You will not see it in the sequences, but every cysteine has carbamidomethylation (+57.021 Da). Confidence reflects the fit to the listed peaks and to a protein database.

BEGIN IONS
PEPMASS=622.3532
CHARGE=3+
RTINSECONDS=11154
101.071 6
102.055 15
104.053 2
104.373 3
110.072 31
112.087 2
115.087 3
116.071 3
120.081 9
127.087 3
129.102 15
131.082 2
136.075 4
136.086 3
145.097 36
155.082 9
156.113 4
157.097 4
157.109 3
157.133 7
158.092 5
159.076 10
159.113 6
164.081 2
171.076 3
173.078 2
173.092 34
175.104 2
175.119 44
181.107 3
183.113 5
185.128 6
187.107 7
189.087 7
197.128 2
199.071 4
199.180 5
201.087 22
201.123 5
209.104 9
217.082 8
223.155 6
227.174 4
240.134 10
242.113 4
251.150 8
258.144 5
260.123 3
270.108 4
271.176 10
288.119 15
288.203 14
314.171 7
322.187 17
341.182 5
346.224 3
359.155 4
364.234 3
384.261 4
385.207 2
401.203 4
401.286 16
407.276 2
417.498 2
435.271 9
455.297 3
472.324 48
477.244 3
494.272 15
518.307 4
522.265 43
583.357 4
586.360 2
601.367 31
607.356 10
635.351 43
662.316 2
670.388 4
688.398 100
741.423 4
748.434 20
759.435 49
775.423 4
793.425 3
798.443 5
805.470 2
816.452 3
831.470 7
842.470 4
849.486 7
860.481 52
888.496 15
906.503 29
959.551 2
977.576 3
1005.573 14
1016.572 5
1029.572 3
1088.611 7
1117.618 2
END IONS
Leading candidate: AEIAHIITGVTASEALLR (confidence 99%)
Elemental formula: C82H141N23O26 | Precursor error: -2.2 ppm | Matched intensity: 86% | Bond coverage: 16 of 17 | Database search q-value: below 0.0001 | Protein match: Dinuclear metal center protein, YbgI family (L490_4691, A0ABR4RNV6) | Position in protein: 36-53 | Organism: Bordetella bronchiseptica | Precursor neutral mass: 1864.038 Da
Identified fragments: immonium E at 102.055, immonium H at 110.072, immonium R-NH3 at 112.087, internal GV-CO at 129.102, internal TG-CO at 131.082, internal GV at 157.097, y1-H2O at 157.109, internal IA-CO at 157.133, y1-NH3 at 158.092, internal TG at 159.076, a2 at 173.092, y1 at 175.119, internal AH-CO at 181.107, internal VT-H2O at 183.113, internal IA at 185.128, internal SE-CO at 189.087, internal SE-H2O at 199.071, internal II-CO at 199.180, b2 at 201.087, internal VT at 201.123, internal AH at 209.104, internal SE at 217.082, internal HI-CO at 223.155, internal II at 227.174, internal TGV-H2O at 240.134, internal TAS-H2O at 242.113, internal HI at 251.150, internal TGV at 258.144, internal TAS at 260.123, internal ASE-H2O at 270.108, y2-NH3 at 271.176, internal ASE at 288.119, y2 at 288.203, b3 at 314.171, internal IAH at 322.187, internal ASEA at 359.155, internal HII at 364.234, y3-NH3 at 384.261, b4 at 385.207, internal SEAL at 401.203, y3 at 401.286, internal IAHI at 435.271, y4-NH3 at 455.297, y4 at 472.324, a5 at 494.272, b5 at 522.265, y5-H2O at 583.357, y5 at 601.367, a6 at 607.356, b6 at 635.351, y6-H2O at 670.388, y6 at 688.398, y7-H2O at 741.423, b7 at 748.434, y7 at 759.435, b8-H2O at 831.470, y8-H2O at 842.470, b8 at 849.486, y8 at 860.481, b9-H2O at 888.496, b9 at 906.503, y9 at 959.551, a10 at 977.576, b10 at 1005.573, y10 at 1016.572, b11-H2O at 1088.611, y11 at 1117.618

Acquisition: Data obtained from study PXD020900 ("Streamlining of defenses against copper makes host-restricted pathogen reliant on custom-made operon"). In terms of species, the sample is from Bordetella bronchiseptica. Conditions of this sample: material: cells; medium: Stainer-Scholte medium. Proteins were digested with trypsin. The measurements were made on Q Exactive.